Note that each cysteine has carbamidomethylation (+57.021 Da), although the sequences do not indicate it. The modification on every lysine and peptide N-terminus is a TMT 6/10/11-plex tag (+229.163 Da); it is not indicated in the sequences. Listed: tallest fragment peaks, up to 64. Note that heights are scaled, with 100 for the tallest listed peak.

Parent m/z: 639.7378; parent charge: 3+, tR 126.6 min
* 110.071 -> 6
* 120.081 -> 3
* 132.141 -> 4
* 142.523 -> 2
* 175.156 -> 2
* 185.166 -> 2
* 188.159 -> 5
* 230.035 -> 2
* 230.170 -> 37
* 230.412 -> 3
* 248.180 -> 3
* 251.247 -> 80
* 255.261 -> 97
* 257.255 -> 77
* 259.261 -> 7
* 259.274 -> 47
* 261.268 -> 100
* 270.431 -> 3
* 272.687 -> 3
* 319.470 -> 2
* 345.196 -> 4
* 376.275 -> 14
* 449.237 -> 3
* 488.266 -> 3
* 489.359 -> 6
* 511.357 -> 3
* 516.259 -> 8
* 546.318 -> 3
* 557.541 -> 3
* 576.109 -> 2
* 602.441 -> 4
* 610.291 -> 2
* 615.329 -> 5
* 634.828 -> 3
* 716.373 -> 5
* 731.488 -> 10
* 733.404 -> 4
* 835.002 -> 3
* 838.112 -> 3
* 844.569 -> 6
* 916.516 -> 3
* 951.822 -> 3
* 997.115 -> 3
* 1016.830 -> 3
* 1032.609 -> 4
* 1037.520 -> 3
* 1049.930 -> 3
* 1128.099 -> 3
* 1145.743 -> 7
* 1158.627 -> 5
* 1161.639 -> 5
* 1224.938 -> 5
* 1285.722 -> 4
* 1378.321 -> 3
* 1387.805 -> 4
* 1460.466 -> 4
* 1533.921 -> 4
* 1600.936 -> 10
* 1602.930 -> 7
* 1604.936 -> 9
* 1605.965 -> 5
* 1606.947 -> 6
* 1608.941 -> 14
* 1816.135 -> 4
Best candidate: DGNVTKLELLK (prob. 90%)
Modifications: only the fixed ones; Chemical formula: C78[13C]12H156N17[15N]3O24; Monoisotopic mass: 1916.1915 Da; Error: +0.0 ppm; Matched intensity: 15%; Bonds covered: 9 of 10; Protein match: Sulfhydryl light chain (MGAL_10B003648, A0A8B6FBT9); Order not shown by the fragments: G2-N3
Marked peaks:
* 110.071 -> 6 "?"
* 120.081 -> 3 "?"
* 132.141 -> 4 "?"
* 142.523 -> 2 "?"
* 175.156 -> 2 "?"
* 185.166 -> 2 "?"
* 188.159 -> 5 "?"
* 230.035 -> 2 "?"
* 230.170 -> 37 "tag ion"
* 230.412 -> 3 "?"
* 248.180 -> 3 "?"
* 251.247 -> 80 "?"
* 255.261 -> 97 "?"
* 257.255 -> 77 "?"
* 259.261 -> 7 "?"
* 259.274 -> 47 "?"
* 261.268 -> 100 "?"
* 270.431 -> 3 "?"
* 272.687 -> 3 "?"
* 319.470 -> 2 "?"
* 345.196 -> 4 "b1"
* 376.275 -> 14 "y1"
* 449.237 -> 3 "?"
* 488.266 -> 3 "a3"
* 489.359 -> 6 "y2"
* 511.357 -> 3 "?"
* 516.259 -> 8 "b3"
* 546.318 -> 3 "?"
* 557.541 -> 3 "?"
* 576.109 -> 2 "?"
* 602.441 -> 4 "y3"
* 610.291 -> 2 "?"
* 615.329 -> 5 "b4"
* 634.828 -> 3 "?"
* 716.373 -> 5 "b5"
* 731.488 -> 10 "y4"
* 733.404 -> 4 "?"
* 835.002 -> 3 "?"
* 838.112 -> 3 "?"
* 844.569 -> 6 "y5"
* 916.516 -> 3 "?"
* 951.822 -> 3 "?"
* 997.115 -> 3 "?"
* 1016.830 -> 3 "?"
* 1032.609 -> 4 "?"
* 1037.520 -> 3 "?"
* 1049.930 -> 3 "?"
* 1128.099 -> 3 "?"
* 1145.743 -> 7 "?"
* 1158.627 -> 5 "?"
* 1161.639 -> 5 "?"
* 1224.938 -> 5 "?"
* 1285.722 -> 4 "?"
* 1378.321 -> 3 "?"
* 1387.805 -> 4 "?"
* 1460.466 -> 4 "?"
* 1533.921 -> 4 "?"
* 1600.936 -> 10 "?"
* 1602.930 -> 7 "?"
* 1604.936 -> 9 "?"
* 1605.965 -> 5 "?"
* 1606.947 -> 6 "?"
* 1608.941 -> 14 "?"
* 1816.135 -> 4 "?"

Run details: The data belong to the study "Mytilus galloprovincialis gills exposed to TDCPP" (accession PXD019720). The specimen is from Mytilus galloprovincialis. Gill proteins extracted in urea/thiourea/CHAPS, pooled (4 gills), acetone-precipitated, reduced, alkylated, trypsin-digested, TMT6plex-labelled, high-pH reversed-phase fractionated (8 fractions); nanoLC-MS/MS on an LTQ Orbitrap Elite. Enzyme: trypsin. The instrument in this experiment was LTQ Orbitrap Elite.